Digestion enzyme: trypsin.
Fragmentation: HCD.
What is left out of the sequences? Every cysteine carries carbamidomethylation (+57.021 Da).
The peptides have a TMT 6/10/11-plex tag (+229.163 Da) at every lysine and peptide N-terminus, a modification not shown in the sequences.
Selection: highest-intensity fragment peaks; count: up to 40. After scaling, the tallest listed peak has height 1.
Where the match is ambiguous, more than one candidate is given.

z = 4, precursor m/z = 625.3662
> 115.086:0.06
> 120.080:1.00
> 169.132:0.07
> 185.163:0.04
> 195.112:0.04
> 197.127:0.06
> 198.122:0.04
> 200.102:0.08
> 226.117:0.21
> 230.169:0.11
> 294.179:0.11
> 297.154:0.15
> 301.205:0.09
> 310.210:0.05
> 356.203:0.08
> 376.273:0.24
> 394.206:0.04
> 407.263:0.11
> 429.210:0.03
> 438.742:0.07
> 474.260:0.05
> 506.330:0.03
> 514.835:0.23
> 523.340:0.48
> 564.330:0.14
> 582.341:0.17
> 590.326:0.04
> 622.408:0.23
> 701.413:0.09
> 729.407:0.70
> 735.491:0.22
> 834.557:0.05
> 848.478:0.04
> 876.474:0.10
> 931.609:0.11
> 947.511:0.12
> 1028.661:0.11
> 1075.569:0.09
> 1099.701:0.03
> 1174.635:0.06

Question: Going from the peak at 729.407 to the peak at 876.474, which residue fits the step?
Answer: The match is phenylalanine (F): gap 147.067, residue mass 147.068.

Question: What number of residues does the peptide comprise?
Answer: 19 residues in total.

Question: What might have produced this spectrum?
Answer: APPSFFAQVPQAPPVLVFK [0.99]

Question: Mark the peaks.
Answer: 376.273 -> y1, 523.340 -> y2, 622.408 -> y3, 735.491 -> y4, 834.557 -> y5, 931.609 -> y6, 1028.661 -> y7, 514.835 -> y7++, 1099.701 -> y8, 301.205 -> b1, 582.341 -> b4, 729.407 -> b5, 876.474 -> b6, 947.511 -> b7, 1075.569 -> b8, 1174.635 -> b9, 564.330 -> b4-H2O, 701.413 -> a5, 848.478 -> a6, 169.132 -> int. VP-CO, 195.112 -> int. PP, 197.127 -> int. VP, 198.122 -> int. PQ-CO, 200.102 -> int. AQ, 226.117 -> int. PQ, 294.179 -> int. PPV, 297.154 -> int. PQA, 310.210 -> int. PVL, 394.206 -> int. PQAP, 407.263 -> int. PPVL, 429.210 -> int. PPSF, 506.330 -> int. PPVLV, 590.326 -> int. PQAPPV, 120.080 -> F immonium, 230.169 -> whole tag

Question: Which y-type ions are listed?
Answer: y1, y2, y3, y4, y5, y6, y7 and y8.

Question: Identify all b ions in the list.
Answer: b1, b4, b5, b6, b7, b8 and b9.